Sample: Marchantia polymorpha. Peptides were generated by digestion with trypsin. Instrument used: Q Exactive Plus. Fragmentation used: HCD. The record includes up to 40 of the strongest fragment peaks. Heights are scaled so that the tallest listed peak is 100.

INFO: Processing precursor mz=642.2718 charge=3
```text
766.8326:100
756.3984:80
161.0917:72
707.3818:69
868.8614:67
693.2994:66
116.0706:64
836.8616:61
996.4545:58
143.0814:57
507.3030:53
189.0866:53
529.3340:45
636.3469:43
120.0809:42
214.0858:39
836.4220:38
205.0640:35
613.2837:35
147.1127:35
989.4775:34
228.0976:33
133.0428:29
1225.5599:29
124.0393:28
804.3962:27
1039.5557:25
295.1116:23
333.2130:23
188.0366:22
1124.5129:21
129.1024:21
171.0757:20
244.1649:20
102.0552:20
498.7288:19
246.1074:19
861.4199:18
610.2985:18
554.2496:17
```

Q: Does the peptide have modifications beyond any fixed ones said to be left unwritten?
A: Yes, namely oxidation on M4, carbamidomethylation on C6 and carbamidomethylation on C9.

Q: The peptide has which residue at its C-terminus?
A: Residue: lysine (K).

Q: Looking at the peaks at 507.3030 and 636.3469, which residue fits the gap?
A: The gap is 129.0439, which matches glutamate (E), residue mass 129.0426.

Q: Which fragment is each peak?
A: 147.1127 [y1], 507.3030 [y4], 636.3469 [y5], 707.3818 [y6], 836.4220 [y7], 996.4545 [y8], 498.7288 [y8^2+], 1124.5129 [y9], 1225.5599 [y10], 613.2837 [y10^2+], 693.2994 [y11^2+], 766.8326 [y12^2+], 868.8614 [y14^2+], 189.0866 [b2], 246.1074 [b3], 129.1024 [y1-H2O], 554.2496 [y9-NH3^2+], 836.8616 [y14-CH4SO^2+], 171.0757 [b2-H2O], 228.0976 [b3-H2O], 161.0917 [a2], 205.0640 [internal GM[Oxidation]], 295.1116 [internal M[Oxidation]F], 102.0552 [immonium E], 120.0809 [immonium F], 133.0428 [immonium C(cam)]

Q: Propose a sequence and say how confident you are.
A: STGM[Oxidation]FC[Carbamidomethyl]TQC[Carbamidomethyl]EAEGFRK
Match confidence: 0.99
Probably mixed in: TRDGNVIPVSVK, charge 2, m/z 642.87; its peaks: 333.2130 [y3], 529.3340 [y5], 756.3984 [b7], 1039.5557 [b10]